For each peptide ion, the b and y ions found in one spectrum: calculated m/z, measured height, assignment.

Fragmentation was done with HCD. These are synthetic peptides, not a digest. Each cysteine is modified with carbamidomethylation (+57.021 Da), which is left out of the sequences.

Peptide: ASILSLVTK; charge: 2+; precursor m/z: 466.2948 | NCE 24
mz 147.113 intens 3 y(1)+
mz 159.076 intens 23 b(2)+
mz 248.160 intens 8 y(2)+
mz 272.160 intens 17 b(3)+
mz 330.718 intens 1 y(6)++
mz 347.229 intens 5 y(3)+
mz 385.245 intens 7 b(4)+
mz 387.260 intens 41 y(7)++
mz 430.776 intens 7 y(8)++
mz 460.313 intens 7 y(4)+
mz 547.345 intens 68 y(5)+
mz 660.429 intens 100 y(6)+
mz 773.513 intens 36 y(7)+
mz 860.545 intens 9 y(8)+

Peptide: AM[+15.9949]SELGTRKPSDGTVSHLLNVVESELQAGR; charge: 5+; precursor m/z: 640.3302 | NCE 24
mz 175.119 intens 3 y(1)+
mz 216.122 intens 4 y(4)++
mz 219.080 intens 3 b(2)+
mz 232.140 intens 13 y(2)+
mz 272.664 intens 11 y(5)++
mz 303.178 intens 37 y(3)+
mz 337.185 intens 1 y(6)++
mz 380.701 intens 6 y(7)++
mz 431.236 intens 70 y(4)+
mz 445.222 intens 3 y(8)++
mz 494.757 intens 3 y(9)++
mz 544.320 intens 51 y(5)+
mz 590.953 intens 3 b(17)+++
mz 628.648 intens 1 b(18)+++
mz 645.311 intens 3 b(12)++
mz 666.342 intens 6 b(19)+++
mz 673.363 intens 11 y(6)+
mz 675.352 intens 3 y(19)+++
mz 704.362 intens 62 y(20)+++
mz 737.379 intens 100 b(21)+++
mz 760.395 intens 24 y(7)+
mz 770.402 intens 34 b(22)+++
mz 773.880 intens 3 b(15)++
mz 813.416 intens 37 b(23)+++
mz 842.427 intens 11 b(24)+++
mz 885.441 intens 23 b(25)+++
mz 889.437 intens 27 y(8)+
mz 923.136 intens 1 b(26)+++
mz 942.468 intens 1 b(18)++
mz 989.501 intens 1 b(28)+++
mz 1056.031 intens 3 b(20)++
mz 1105.565 intens 4 b(21)++
mz 1155.099 intens 3 b(22)++

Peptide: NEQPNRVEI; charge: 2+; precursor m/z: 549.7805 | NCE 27
mz 132.102 intens 5 y(1)+
mz 244.093 intens 22 b(2)+
mz 261.145 intens 1 y(2)+
mz 364.208 intens 3 y(6)++
mz 370.178 intens 2 b(6)++
mz 372.151 intens 23 b(3)+
mz 428.238 intens 2 y(7)++
mz 484.233 intens 5 b(8)++
mz 516.314 intens 1 y(4)+
mz 630.357 intens 2 y(5)+
mz 727.410 intens 100 y(6)+
mz 739.348 intens 3 b(6)+
mz 838.417 intens 12 b(7)+
mz 855.468 intens 22 y(7)+
mz 967.459 intens 5 b(8)+

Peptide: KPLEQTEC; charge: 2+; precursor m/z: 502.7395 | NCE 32
mz 179.048 intens 100 y(1)+
mz 226.155 intens 6 b(2)+
mz 339.239 intens 13 b(3)+
mz 409.139 intens 5 y(3)+
mz 468.282 intens 8 b(4)+
mz 596.340 intens 11 b(5)+
mz 697.388 intens 21 b(6)+
mz 826.430 intens 38 b(7)+

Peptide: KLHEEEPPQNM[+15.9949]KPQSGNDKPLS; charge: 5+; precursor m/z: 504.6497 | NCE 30
mz 106.050 intens 28 y(1)+
mz 110.071 intens 6 Imm-H
mz 219.134 intens 2 y(2)+
mz 316.187 intens 18 y(3)+
mz 319.169 intens 2 b(5)++
mz 337.179 intens 3 y(6)++
mz 363.517 intens 2 b(9)+++
mz 379.245 intens 5 b(3)+
mz 383.690 intens 26 b(6)++
mz 409.206 intens 4 y(8)++
mz 432.217 intens 100 b(7)++
mz 444.282 intens 7 y(4)+
mz 450.543 intens 2 b(11)+++
mz 480.743 intens 33 b(8)++
mz 508.288 intens 3 b(4)+
mz 521.762 intens 2 y(10)++
mz 525.593 intens 2 b(13)+++
mz 544.772 intens 14 b(9)++
mz 559.309 intens 12 y(5)+
mz 585.809 intens 6 y(11)++
mz 601.794 intens 5 b(10)++
mz 637.330 intens 5 b(5)+
mz 659.327 intens 10 y(12)++
mz 673.352 intens 12 y(6)+
mz 675.311 intens 5 b(11)++
mz 716.348 intens 20 y(13)++
mz 730.373 intens 7 y(7)+
mz 766.373 intens 24 b(6)+
mz 817.405 intens 5 y(8)+
mz 863.426 intens 4 b(7)+
mz 1042.516 intens 5 y(10)+

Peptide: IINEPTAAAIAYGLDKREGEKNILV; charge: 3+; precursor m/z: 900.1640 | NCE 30
mz 227.175 intens 27 b(2)+
mz 231.170 intens 1 y(2)+
mz 341.218 intens 27 b(3)+
mz 470.261 intens 12 b(4)+
mz 567.314 intens 1 b(5)+
mz 586.392 intens 2 y(5)+
mz 593.351 intens 2 y(10)++
mz 735.917 intens 1 y(13)++
mz 852.968 intens 5 y(15)++
mz 909.510 intens 8 y(16)++
mz 945.028 intens 10 y(17)++
mz 980.547 intens 12 y(18)++
mz 1016.065 intens 8 y(19)++
mz 1057.050 intens 11 b(20)++
mz 1057.600 intens 11 y(9)+
mz 1066.589 intens 9 y(20)++
mz 1115.115 intens 100 y(21)++
mz 1178.119 intens 5 b(22)++
mz 1179.637 intens 15 y(22)++
mz 1185.695 intens 10 y(10)+
mz 1228.657 intens 8 b(12)+
mz 1236.658 intens 41 y(23)++
mz 1293.200 intens 4 y(24)++
mz 1300.722 intens 2 y(11)+
mz 1470.828 intens 4 y(13)+
mz 1633.891 intens 4 y(14)+
mz 1704.928 intens 4 y(15)+

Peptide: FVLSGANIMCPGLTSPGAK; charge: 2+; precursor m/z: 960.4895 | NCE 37
mz 147.113 intens 4 y(1)+
mz 218.150 intens 7 y(2)+
mz 247.144 intens 50 b(2)+
mz 275.171 intens 9 y(3)+
mz 360.228 intens 6 b(3)+
mz 372.224 intens 100 y(4)+
mz 447.260 intens 2 b(4)+
mz 459.256 intens 37 y(5)+
mz 504.282 intens 1 b(5)+
mz 560.304 intens 22 y(6)+
mz 575.319 intens 2 b(6)+
mz 673.388 intens 5 y(7)+
mz 689.362 intens 2 b(7)+
mz 730.409 intens 6 y(8)+
mz 802.446 intens 1 b(8)+
mz 827.462 intens 70 y(9)+
mz 987.493 intens 21 y(10)+
mz 1118.533 intens 21 y(11)+
mz 1231.617 intens 5 y(12)+
mz 1345.660 intens 4 y(13)+
mz 1416.697 intens 2 y(14)+
mz 1473.719 intens 2 y(15)+
mz 1560.751 intens 2 y(16)+